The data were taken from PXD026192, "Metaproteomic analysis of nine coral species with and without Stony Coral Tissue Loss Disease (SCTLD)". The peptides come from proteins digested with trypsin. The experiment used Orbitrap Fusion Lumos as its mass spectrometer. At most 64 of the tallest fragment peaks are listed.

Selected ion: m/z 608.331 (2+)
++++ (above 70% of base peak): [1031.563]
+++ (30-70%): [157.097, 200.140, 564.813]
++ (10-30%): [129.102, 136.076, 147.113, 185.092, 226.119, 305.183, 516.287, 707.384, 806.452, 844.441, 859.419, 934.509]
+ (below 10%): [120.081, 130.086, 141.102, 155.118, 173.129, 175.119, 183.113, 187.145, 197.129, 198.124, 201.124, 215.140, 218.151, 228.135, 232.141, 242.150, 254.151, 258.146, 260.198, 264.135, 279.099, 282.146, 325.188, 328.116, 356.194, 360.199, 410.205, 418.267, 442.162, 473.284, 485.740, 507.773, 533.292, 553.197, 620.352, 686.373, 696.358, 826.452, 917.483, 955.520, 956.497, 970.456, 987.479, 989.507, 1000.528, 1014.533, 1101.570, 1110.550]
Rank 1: SPPQVSFIGQR [0.99]
Modified residues: none
Formula: C54H86N16O16
Calculated mass: 1214.6408 Da
Explained intensity: 61%
Specificity: one end was not made by the enzyme
Order not shown by the fragments: G9-Q10
Peak identities: imm F = 120.081 | a2+ = 157.097 | y1+ = 175.119 | b2+ = 185.092 | internal PQ-CO = 198.124 | internal QV-CO = 200.140 | internal PQ = 226.119 | internal QV = 228.135 | a3+ = 254.151 | b3-H2O+ = 264.135 | b3+ = 282.146 | internal PQV = 325.188 | y3+ = 360.199 | b4+ = 410.205 | y4+ = 473.284 | y9-NH3++ = 507.773 | y9++ = 516.287 | y10++ = 564.813 | y5+ = 620.352 | y6+ = 707.384 | y7+ = 806.452 | y8-NH3+ = 917.483 | y8+ = 934.509 | y9-NH3+ = 1014.533 | y9+ = 1031.563